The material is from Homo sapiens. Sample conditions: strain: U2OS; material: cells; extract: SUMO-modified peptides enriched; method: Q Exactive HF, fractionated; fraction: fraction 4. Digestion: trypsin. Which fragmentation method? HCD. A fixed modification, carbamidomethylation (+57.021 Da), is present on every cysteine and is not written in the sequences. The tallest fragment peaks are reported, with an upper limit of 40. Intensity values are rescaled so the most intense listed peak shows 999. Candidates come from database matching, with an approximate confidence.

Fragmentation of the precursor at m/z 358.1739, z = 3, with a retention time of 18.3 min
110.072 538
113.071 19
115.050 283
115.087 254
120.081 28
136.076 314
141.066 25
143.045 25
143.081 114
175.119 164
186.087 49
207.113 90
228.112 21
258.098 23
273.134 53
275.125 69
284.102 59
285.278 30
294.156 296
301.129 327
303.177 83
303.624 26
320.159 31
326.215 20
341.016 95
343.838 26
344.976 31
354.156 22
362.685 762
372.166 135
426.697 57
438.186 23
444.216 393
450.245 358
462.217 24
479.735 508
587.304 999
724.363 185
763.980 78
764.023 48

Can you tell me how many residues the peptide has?
It has 8 residues.

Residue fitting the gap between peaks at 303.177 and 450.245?
Taking the difference yields 147.068, in agreement with phenylalanine (F), residue mass 147.068.

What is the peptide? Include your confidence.
[Carbamyl]-AAYHHFQR [99%]

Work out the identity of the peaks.
H immonium = 110.072, b1 = 115.050, F immonium = 120.081, Y immonium = 136.076, y1 = 175.119, b2 = 186.087, internal YH-CO = 273.134, internal HH = 275.125, y4 2+ = 294.156, internal YH = 301.129, y2 = 303.177, y7 3+ = 320.159, y5 2+ = 362.685, internal AYH = 372.166, internal YHH = 438.186, y6 2+ = 444.216, y3 = 450.245, y7 2+ = 479.735, y4 = 587.304, y5 = 724.363